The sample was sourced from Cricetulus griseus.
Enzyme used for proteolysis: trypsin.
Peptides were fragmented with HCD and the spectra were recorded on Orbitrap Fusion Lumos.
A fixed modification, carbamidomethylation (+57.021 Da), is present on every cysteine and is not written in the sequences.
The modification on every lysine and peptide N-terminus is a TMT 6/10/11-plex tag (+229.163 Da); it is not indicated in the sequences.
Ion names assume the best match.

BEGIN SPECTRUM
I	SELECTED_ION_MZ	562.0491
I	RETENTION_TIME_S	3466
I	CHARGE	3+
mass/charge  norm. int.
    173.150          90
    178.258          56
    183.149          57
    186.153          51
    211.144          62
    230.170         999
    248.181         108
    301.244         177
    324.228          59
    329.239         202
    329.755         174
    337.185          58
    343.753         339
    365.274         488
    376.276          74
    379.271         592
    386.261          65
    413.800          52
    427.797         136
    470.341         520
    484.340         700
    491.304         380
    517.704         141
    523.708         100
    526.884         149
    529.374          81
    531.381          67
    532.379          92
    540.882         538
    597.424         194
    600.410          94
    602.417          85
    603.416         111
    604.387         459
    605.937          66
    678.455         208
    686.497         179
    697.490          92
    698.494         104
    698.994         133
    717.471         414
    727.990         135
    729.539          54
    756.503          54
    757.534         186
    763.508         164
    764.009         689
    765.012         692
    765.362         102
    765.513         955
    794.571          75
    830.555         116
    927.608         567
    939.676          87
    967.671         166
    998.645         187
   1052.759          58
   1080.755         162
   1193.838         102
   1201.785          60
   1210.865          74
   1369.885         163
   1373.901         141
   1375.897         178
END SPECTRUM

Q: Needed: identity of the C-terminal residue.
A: It is aspartate (D).

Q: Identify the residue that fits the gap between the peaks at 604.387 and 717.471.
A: A difference of 113.084 is observed; it matches leucine or isoleucine (L/I), residue mass 113.084.

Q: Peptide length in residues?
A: Its length is 9 residues.

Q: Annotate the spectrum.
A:
  491.304 y2
  604.387 y3
  717.471 y4
  830.555 y5
  927.608 y6
  998.645 y7
  678.455 y8²⁺
  329.239 b1
  686.497 b2
  343.753 b2²⁺
  757.534 b3
  379.271 b3²⁺
  427.797 b4²⁺
  967.671 b5
  484.340 b5²⁺
  1080.755 b6
  540.882 b6²⁺
  1193.838 b7
  597.424 b7²⁺
  301.244 a1
  729.539 a3
  939.676 a5
  1052.759 a6
  183.149 internal PL-CO
  211.144 internal PL
  324.228 internal PLL
  794.571 internal PLLLK
  230.170 whole tag

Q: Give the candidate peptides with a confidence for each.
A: VKAPLLLKD (almost certain)

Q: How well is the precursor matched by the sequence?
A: Calculated m/z: 562.0495; error: -0.7 ppm.

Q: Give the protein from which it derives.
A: protein deglycase (Park7, G3IEU2), residues 181 to 189.

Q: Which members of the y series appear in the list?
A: y2, y3, y4, y5, y6, y7 and y8.